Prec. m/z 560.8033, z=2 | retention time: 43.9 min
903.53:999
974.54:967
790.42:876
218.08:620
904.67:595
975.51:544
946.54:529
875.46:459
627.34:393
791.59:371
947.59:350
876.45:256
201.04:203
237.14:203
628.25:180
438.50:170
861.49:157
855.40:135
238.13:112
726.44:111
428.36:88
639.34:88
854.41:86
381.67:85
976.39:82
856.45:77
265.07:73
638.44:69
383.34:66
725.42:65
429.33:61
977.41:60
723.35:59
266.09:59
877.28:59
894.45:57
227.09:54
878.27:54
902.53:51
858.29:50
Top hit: LLREDYLAQ
Est. probability: 99%
Formula: C50H81N13O16 | Monoisotopic mass: 1119.5924 Da | Share of listed intensity explained: 62% | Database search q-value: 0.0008 | Specificity: one end was not made by the enzyme | Order not shown by the fragments: E4-D5
Peak identities:
903.53:999 = b7
974.54:967 = b8
790.42:876 = b6
218.08:620 = y2
904.67:595 = b7 iso1
975.51:544 = b8 iso1
946.54:529 = unassigned
875.46:459 = unassigned
627.34:393 = b5
791.59:371 = b6 iso1
947.59:350 = unassigned
876.45:256 = unassigned
201.04:203 = y2-NH3
237.14:203 = unassigned
628.25:180 = b5 iso1
438.50:170 = unassigned
861.49:157 = unassigned
855.40:135 = unassigned
238.13:112 = unassigned
726.44:111 = unassigned
428.36:88 = unassigned
639.34:88 = unassigned
854.41:86 = unassigned
381.67:85 = unassigned
976.39:82 = unassigned
856.45:77 = unassigned
265.07:73 = unassigned
638.44:69 = unassigned
383.34:66 = b3
725.42:65 = unassigned
429.33:61 = unassigned
977.41:60 = unassigned
723.35:59 = unassigned
266.09:59 = unassigned
877.28:59 = unassigned
894.45:57 = y7
227.09:54 = b2
878.27:54 = unassigned
902.53:51 = unassigned
858.29:50 = unassigned

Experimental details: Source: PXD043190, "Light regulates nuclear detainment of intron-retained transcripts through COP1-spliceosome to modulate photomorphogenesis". This sample is of Arabidopsis thaliana origin. Proteins were subjected to digestion with trypsin. Spectra were recorded on Orbitrap Fusion using HCD fragmentation. The fragment scans are low resolution (about ±0.5 m/z).